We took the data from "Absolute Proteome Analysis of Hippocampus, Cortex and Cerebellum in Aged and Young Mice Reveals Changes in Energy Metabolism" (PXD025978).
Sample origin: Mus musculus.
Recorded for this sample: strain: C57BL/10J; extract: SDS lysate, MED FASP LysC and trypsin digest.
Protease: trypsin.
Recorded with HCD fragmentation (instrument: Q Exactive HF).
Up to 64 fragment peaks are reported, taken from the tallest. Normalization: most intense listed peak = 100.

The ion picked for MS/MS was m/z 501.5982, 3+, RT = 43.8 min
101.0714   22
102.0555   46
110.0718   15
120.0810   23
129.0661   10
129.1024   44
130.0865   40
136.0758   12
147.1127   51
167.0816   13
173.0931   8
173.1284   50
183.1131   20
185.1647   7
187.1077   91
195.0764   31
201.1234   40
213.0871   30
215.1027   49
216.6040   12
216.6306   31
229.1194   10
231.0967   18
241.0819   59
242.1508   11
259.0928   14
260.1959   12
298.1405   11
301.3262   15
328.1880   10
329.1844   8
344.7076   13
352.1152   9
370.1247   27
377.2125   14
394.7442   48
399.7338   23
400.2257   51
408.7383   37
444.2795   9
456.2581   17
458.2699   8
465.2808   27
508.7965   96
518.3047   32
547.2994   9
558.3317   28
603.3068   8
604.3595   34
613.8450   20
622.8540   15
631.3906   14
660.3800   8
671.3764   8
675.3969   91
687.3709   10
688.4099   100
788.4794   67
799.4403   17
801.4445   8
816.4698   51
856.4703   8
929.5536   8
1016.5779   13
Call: EEEVSLQGINTRK
How sure: secure
Modifications: none; Elemental formula: C62H107N19O24; Theoretical neutral mass: 1501.7736 Da; Explained intensity: 64%; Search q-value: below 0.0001; Precursor neutral mass: 1501.773 Da; Order not fixed by the main ion series: N10-R12
Ion assignments: {"147.1127": "y_1 +K", "518.3047": "y_4 +NTR", "631.3906": "y_5 +I", "688.4099": "y_6 +G", "344.7076": "y_6++", "816.4698": "y_7 +Q", "408.7383": "y_7++", "929.5536": "y_8 +L", "465.2808": "y_8++", "1016.5779": "y_9 +S", "508.7965": "y_9++", "558.3317": "y_10++ +V", "622.8540": "y_11++ +E", "687.3709": "y_12++ +E", "259.0928": "b_2 +EE", "129.1024": "y_1-H2O", "130.0865": "y_1-NH3", "799.4403": "y_7-NH3", "399.7338": "y_7-H2O++", "400.2257": "y_7-NH3++", "613.8450": "y_11-H2O++", "241.0819": "b_2-H2O", "370.1247": "b_3-H2O", "102.0555": "a_1", "231.0967": "a_2", "173.1284": "int SL-CO", "183.1131": "int SL-H2O", "187.1077": "int VS", "201.1234": "int SL", "229.1194": "int EV", "242.1508": "int LQ", "329.1844": "int SLQ", "101.0714": "imm(Q)"}